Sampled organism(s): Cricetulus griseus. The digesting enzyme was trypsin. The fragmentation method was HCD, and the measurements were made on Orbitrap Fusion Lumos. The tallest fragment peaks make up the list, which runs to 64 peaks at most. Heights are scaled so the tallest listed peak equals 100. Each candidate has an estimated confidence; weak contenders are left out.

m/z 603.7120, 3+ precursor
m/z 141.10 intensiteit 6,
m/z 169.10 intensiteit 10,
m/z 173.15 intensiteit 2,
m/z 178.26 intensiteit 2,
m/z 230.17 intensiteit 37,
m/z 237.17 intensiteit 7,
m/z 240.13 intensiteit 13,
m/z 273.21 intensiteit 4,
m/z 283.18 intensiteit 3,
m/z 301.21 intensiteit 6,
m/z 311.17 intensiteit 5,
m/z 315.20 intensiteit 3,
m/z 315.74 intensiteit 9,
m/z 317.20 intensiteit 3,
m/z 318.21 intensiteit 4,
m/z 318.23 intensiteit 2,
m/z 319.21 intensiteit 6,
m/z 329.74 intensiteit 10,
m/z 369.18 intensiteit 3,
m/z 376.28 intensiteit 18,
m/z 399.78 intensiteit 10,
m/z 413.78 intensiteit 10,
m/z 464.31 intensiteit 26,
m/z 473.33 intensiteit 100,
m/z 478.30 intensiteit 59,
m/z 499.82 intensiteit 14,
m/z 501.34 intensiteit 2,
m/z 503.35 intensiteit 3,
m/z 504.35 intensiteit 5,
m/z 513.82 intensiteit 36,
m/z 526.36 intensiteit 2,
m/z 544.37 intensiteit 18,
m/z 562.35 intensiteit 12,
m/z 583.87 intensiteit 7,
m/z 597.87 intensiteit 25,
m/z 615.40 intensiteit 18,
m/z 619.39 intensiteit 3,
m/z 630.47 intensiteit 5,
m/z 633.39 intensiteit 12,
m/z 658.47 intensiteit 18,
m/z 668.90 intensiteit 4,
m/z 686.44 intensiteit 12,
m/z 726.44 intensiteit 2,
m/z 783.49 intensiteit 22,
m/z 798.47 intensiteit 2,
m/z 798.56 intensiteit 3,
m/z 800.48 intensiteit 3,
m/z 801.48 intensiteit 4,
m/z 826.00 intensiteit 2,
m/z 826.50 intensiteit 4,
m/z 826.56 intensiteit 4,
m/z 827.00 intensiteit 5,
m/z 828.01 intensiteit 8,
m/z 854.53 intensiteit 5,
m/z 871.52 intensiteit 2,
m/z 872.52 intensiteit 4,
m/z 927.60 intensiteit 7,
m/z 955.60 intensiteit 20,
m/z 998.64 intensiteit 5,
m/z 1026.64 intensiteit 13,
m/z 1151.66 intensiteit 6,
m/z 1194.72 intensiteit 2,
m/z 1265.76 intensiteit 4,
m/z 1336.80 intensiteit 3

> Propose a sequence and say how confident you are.
(+229.16)-AK(+229.16)PAEAPAAAPK(+229.16)
Confidence: confident

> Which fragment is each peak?
  141.10 internal PA-CO
  169.10 internal PA
  230.17 cleaved tag
  237.17 y2²⁺
  240.13 internal APA
  273.21 a1
  301.21 b1
  311.17 internal APAA
  329.74 b2²⁺
  369.18 internal PAEA
  376.28 y1
  413.78 b4²⁺
  473.33 y2
  478.30 b5²⁺
  513.82 b6²⁺
  526.36 y3-H2O
  544.37 y3
  562.35 b7²⁺
  597.87 b8²⁺
  615.40 y4
  630.47 a2
  633.39 b9²⁺
  658.47 b2
  668.90 b10²⁺
  686.44 y5
  783.49 y6
  798.56 a4
  826.56 b4
  854.53 y7
  927.60 a5
  955.60 b5
  998.64 a6
  1026.64 b6
  1151.66 y10
  1194.72 b8
  1265.76 b9
  1336.80 b10